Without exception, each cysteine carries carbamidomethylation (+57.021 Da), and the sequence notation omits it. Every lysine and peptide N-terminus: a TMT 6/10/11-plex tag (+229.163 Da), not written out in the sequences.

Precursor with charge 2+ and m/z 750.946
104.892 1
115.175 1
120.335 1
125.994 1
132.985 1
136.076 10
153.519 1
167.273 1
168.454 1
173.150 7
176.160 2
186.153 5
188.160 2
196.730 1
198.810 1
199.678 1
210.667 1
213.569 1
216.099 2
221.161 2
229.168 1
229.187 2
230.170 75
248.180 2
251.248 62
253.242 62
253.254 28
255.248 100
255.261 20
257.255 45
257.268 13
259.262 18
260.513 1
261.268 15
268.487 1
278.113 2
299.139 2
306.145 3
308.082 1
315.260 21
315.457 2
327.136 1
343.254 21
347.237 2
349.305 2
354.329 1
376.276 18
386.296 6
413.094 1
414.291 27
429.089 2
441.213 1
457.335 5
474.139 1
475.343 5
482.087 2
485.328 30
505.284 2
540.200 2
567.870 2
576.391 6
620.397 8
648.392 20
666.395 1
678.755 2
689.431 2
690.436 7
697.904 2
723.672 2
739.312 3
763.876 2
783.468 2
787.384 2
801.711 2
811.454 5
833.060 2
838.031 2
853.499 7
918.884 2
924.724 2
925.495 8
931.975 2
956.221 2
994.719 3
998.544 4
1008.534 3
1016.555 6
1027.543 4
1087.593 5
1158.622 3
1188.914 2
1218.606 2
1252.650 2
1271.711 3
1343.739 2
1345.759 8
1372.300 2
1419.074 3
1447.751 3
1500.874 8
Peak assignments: immonium Y = 136.08, tag ion = 230.17, internal AAY = 306.15, a1 = 315.26, b1 = 343.25, y1 = 376.28, a2 = 386.30, b2 = 414.29, a3 = 457.34, y2 = 475.34, b3 = 485.33, y3 = 576.39, a4 = 620.40, b4 = 648.39, y4 = 690.44, b5 = 811.45, y5 = 853.50, b6 = 925.50, y6-18 = 998.54, b7-18 = 1008.53, y6 = 1016.56, y7 = 1087.59, precursor = 1500.87
Suggested sequence: LAAYYNTVK 0.99
PTMs: only the fixed ones
Elemental formula: C65[13C]8H115N13[15N]2O18
Calculated monoisotopic mass: 1499.8754 Da
Cleavages seen: 8 of 8
Species: Cyprinodon variegatus
Measured neutral mass: 1499.877 Da

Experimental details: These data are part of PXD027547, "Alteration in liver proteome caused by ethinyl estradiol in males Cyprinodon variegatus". Organism: Cyprinodon variegatus. Conditions of this sample: run type: fraction series; material: liver; sex: male; TMT mix: 5 ethinyl estradiol 100 ng/L pools and 5 solvent control (DMSO) pools; time: 7 days exposure. The proteins were cleaved with trypsin. The instrument used was LTQ Orbitrap Elite.